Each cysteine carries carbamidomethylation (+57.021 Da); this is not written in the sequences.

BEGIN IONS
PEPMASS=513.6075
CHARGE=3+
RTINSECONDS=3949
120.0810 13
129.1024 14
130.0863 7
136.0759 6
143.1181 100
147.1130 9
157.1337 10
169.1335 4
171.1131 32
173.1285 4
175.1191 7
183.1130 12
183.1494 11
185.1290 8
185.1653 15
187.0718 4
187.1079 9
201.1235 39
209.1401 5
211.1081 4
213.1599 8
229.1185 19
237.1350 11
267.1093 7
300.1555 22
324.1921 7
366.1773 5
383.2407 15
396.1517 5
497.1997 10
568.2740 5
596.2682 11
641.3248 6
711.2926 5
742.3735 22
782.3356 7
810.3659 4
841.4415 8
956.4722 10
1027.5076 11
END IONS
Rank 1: GLEVLADVTEEHVK
Conf.: 99%
Also possible: -
Molecular formula: C67H111N17O24 | Explained intensity: 83% | Protein: UPF0597 protein TDE_2144 (TDE_2144, Q73KS3) | Location: 91-104 | Order taken from the database: G1-L2, V4-L5, H12-V13
Interpreted peaks:
y1 147.1130
y3 383.2407
y5 641.3248
y6 742.3735
y7 841.4415
y8 956.4722
y9 1027.5076
b2 171.1131
b3 300.1555
y1-H2O 129.1024
y1-NH3 130.0863
a2 143.1181
internal-LA-CO 157.1337
internal-VT-CO 173.1285
internal-VT-H2O 183.1130
internal-LA 185.1290
internal-VL-CO 185.1653
internal-AD 187.0718
internal-VT 201.1235
internal-HV-CO 209.1401
internal-EV-H2O 211.1081
internal-VL 213.1599
internal-EV 229.1185
internal-HV 237.1350
internal-EH 267.1093
internal-EHV 366.1773
internal-EEH 396.1517
internal-TEEH 497.1997

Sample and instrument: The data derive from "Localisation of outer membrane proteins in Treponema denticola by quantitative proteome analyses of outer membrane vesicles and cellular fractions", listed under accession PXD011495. Origin (species): Treponema denticola ATCC 35405. The sample: strain: ATCC 35405. Digestion of the proteins employed trypsin. The mass spectrometer used was Q Exactive, with HCD as the fragmentation method.